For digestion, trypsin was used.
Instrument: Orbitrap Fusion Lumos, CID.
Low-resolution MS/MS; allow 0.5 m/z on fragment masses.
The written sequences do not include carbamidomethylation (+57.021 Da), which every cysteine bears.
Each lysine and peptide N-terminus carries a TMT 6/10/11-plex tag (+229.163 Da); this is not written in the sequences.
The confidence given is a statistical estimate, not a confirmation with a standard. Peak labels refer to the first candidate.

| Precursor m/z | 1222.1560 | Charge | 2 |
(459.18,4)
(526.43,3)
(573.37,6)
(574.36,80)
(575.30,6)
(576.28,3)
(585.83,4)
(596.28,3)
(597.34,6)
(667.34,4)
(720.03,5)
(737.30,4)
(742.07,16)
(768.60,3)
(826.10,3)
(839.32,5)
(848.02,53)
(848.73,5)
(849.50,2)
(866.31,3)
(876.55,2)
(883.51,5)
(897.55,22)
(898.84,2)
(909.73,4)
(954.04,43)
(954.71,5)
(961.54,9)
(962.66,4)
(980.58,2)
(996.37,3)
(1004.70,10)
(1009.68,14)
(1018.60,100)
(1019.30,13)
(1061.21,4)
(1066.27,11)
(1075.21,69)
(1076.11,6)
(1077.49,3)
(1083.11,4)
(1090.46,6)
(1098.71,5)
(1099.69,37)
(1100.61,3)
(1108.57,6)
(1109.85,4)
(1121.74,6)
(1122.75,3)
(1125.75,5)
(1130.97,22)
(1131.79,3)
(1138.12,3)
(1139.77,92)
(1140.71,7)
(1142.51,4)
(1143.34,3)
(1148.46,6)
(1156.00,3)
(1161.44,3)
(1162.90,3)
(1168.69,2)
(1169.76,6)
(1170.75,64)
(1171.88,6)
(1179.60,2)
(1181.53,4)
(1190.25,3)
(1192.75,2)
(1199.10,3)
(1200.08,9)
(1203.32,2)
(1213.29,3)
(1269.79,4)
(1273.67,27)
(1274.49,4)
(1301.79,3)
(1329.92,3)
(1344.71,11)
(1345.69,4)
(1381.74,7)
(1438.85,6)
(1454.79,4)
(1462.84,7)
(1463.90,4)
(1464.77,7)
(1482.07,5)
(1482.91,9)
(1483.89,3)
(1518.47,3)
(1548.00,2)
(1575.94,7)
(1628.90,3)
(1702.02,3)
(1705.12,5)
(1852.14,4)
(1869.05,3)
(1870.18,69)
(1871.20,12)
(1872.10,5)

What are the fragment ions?
ion	m/z
b3	574.36
b3 iso1	575.30
b10^2	742.07
b12^2	848.02
b13^2	897.55
b14^2	954.04
y8	961.54
y8 iso1	962.66
b15-H2O^2	1009.68
b15^2	1018.60
b16-H2O^2	1066.27
b16^2	1075.21
b6	1099.69
b6 iso1	1100.61
b17^2	1139.77
b7	1170.75
b7 iso1	1171.88
y11	1273.67
y11 iso1	1274.49
y12	1344.71
y12 iso1	1345.69
b9	1381.74
b10-H2O	1464.77
b10	1482.91
b10 iso1	1483.89
y13	1702.02
y15-H2O	1852.14
y15	1870.18
y15 iso1	1871.20

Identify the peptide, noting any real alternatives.
TQDPAKAPNTPDVLEIEF
P(correct): 99%

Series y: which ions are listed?
y8, y11, y12, y13 and y15.

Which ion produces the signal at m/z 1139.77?
m/z 1139.77 is assigned as b17^2, that is, the first 17 residues (TQDPAKAPNTPDVLEIE), charge 2+.

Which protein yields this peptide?
Argininosuccinate synthase (Ass1, P09034), residues 210 to 227.